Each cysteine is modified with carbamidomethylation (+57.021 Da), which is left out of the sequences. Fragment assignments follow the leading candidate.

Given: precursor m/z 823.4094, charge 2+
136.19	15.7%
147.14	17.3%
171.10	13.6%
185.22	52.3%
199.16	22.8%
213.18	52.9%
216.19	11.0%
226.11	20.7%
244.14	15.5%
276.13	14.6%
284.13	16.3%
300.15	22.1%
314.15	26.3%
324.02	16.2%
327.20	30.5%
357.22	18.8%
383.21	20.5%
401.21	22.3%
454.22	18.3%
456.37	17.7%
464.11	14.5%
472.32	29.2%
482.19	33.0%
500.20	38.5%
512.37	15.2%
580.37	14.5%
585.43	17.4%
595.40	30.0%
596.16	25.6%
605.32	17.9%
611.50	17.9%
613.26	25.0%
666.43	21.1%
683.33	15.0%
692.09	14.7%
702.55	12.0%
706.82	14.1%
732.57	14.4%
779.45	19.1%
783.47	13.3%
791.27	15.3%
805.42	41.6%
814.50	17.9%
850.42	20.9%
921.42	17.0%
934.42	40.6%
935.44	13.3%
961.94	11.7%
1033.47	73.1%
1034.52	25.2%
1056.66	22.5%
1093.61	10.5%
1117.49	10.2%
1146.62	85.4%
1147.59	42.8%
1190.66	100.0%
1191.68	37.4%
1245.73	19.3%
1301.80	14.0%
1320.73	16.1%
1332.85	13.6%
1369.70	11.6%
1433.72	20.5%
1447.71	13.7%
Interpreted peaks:
147.14: y1 +K
276.13: y2 +E
605.32: y5 +EAE
805.42: y7 +SL
934.42: y8 +E
1033.47: y9 +V
1146.62: y10 +I
1245.73: y11 +V
1332.85: y12 +S
1447.71: y13 +D
199.16: b2 +TP
314.15: b3 +D
401.21: b4 +S
500.20: b5 +V
613.26: b6 +I
383.21: b4-H2O
482.19: b5-H2O
595.40: b6-H2O
171.10: a2
472.32: a5
585.43: a6
814.50: prec-H2O(2+)
935.44: y8 isotope
1034.52: y9 isotope
1147.59: y10 isotope
First choice: TPDSVIVESLEAEEK, 0.99
PTMs: none
Calculated monoisotopic mass: 1644.8094 Da
Precursor mass error: -3.1 ppm
Bond coverage: 10 of 14
Order taken from the database: T1-P2, S9-L10, E11-E13

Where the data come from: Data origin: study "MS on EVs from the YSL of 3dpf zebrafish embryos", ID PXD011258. The sample originates from Danio rerio. Recorded for this sample: material: extracellular vesicles. Enzymatic digestion was performed using trypsin. Note that the data were acquired on LTQ Orbitrap with HCD fragmentation. Fragments were measured at unit resolution, so match them within 0.5 m/z.